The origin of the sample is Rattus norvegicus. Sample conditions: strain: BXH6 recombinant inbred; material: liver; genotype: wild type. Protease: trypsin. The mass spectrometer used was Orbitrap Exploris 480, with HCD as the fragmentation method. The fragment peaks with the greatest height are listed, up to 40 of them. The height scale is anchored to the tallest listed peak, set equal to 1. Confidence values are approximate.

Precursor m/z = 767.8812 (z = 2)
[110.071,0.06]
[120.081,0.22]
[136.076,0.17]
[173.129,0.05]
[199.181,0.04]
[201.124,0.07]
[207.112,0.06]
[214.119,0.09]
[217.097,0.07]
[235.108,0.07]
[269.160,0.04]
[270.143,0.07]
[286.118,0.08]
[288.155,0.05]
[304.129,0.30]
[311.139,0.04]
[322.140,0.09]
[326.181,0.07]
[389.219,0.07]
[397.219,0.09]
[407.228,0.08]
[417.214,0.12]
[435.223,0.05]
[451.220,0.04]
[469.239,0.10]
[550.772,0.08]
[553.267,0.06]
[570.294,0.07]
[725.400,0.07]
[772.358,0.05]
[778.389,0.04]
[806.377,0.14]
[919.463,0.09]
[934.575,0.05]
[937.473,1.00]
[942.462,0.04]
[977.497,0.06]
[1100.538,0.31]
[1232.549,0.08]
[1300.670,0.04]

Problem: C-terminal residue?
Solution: L/I, that is, leucine or isoleucine.

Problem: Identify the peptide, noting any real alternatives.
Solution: FSSLYPDNTLAGHI
Confidence in the match: 0.99

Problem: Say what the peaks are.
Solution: Imm-H 110.071; Imm-F 120.081; Imm-Y 136.076; int. SL-CO 173.129; int. SL 201.124; a2 207.112; b2-H2O 217.097; b2 235.108; y2 269.160; int. SSL-H2O 270.143; int. SSL 288.155; b3-H2O 304.129; b3 322.140; y3 326.181; y4 397.219; a4 407.228; b4-H2O 417.214; b4 435.223; int. SSLY 451.220; y9^2 469.239; y10^2 550.772; y7 725.400; y9-H2O 919.463; y9 937.473; y10 1100.538

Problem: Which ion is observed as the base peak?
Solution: For m/z 937.473, the assignment is y9: the last 9 residues (PDNTLAGHI), charge 1+.

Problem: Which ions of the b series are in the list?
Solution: b2, b3 and b4.